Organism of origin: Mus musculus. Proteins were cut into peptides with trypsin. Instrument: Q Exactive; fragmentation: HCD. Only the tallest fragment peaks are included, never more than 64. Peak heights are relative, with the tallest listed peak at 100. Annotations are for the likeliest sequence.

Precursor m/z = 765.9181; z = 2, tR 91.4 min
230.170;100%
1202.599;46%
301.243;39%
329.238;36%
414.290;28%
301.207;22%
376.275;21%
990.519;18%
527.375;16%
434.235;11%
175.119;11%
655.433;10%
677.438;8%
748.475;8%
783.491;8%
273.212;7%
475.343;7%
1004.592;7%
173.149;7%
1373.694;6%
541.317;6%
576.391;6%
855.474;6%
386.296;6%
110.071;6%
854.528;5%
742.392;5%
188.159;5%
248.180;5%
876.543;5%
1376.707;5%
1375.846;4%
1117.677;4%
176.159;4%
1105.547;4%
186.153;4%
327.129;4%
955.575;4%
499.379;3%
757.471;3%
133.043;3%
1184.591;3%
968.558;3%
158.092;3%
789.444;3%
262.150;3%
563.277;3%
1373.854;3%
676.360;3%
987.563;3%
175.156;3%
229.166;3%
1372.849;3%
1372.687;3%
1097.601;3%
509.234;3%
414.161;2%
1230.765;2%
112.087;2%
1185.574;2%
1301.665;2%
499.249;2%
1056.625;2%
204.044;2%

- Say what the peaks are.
  175.119 [y1 +R]; 262.150 [y2 +S]; 434.235 [y4 +AT]; 563.277 [y5 +E]; 676.360 [y6 +L]; 789.444 [y7 +L]; 990.519 [y9 +NS]; 1105.547 [y10 +D]; 1202.599 [y11 +P]; 329.238 [b1 +[+229.1629]-V]; 541.317 [b3 +PD]; 742.392 [b5 +NS]; 855.474 [b6 +L]; 968.558 [b7 +L]; 1097.601 [b8 +E]; 158.092 [y1-NH3]; 1184.591 [y11-H2O]; 1185.574 [y11-NH3]; 301.243 [a1]; 327.129 [internal PDN]; 414.161 [internal PDNS]; 112.087 [immonium R-NH3]; 230.170 [tag ion]

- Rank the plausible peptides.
  [+229.1629]-VPDNSLLEATSR, 99%

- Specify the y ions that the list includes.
  y1, y2, y4, y5, y6, y7, y9, y10 and y11.

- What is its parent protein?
  BTB/POZ domain-containing adapter for CUL3-mediated RhoA degradation protein 2 (Tnfaip1, O70479), residues 261 to 272.